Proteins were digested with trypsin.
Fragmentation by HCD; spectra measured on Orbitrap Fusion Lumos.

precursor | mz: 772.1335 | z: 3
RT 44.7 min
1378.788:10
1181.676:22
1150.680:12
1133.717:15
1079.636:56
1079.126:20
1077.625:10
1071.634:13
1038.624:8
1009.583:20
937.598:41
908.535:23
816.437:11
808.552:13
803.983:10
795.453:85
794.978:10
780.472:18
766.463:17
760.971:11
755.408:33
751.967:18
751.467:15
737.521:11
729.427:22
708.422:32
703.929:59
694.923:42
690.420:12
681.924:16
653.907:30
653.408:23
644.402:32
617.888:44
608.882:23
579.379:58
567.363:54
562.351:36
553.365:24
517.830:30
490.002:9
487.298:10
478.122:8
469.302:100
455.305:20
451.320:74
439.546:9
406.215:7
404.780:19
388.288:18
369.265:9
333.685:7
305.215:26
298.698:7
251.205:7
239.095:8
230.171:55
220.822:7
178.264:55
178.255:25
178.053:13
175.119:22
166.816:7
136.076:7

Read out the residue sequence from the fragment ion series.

The precursor sits at m/z 772.1335 with charge 3+, so the neutral mass is 2313.379 Da.

Start at 19.018 (water plus a proton) and follow the y series from the C-terminus:
y1 451.320: +432.302 = K(+304.21)
y2 579.379: +128.059 = Q
y3 708.422: +129.043 = E
y4 795.453: +87.031 = S
y5 908.535: +113.082 = L/I
y6 1009.583: +101.048 = T
y8 1181.676: +172.093 = maybe A + T; order not shown
The gap from the last y ion to the whole peptide (MH+) is 1132.71, which corresponds to an open gap

b series (read from the N-terminus; start 1.007, a proton):
b1 737.521: +736.514 = K(+304.21) with the terminal +304.21
b2 808.552: +71.031 = A
b3 937.598: +129.046 = E
b5 1133.717: +196.119 = maybe P + V; order not shown

Combined: (tmtpro)-K(tmtpro)AE<gap 196.119><gap 172.093>TLSEQK(tmtpro). These steps give only the mass of each gap. L is written for L/I.

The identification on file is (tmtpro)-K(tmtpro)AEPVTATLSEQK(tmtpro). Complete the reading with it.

PV accounts for the 196.119 gap (calc. 196.121).
TA accounts for the 172.093 gap (calc. 172.085).
Peptide mass: 2313.373 Da (calculated).

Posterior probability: 99%
Fragment assignments:
451.320	y1
579.379	y2
708.422	y3
795.453	y4
908.535	y5
1009.583	y6
1181.676	y8
737.521	b1
369.265	b1++
808.552	b2
404.780	b2++
937.598	b3
469.302	b3++
517.830	b4++
1133.717	b5
567.363	b5++
617.888	b6++
653.408	b7++
703.929	b8++
803.983	b10++
562.351	y2-NH3
608.882	b6-H2O++
644.402	b7-H2O++
694.923	b8-H2O++
751.467	b9-H2O++
751.967	b9-NH3++
794.978	b10-H2O++
766.463	p-NH3+++
305.215	tag ion
653.907	b7++ M+1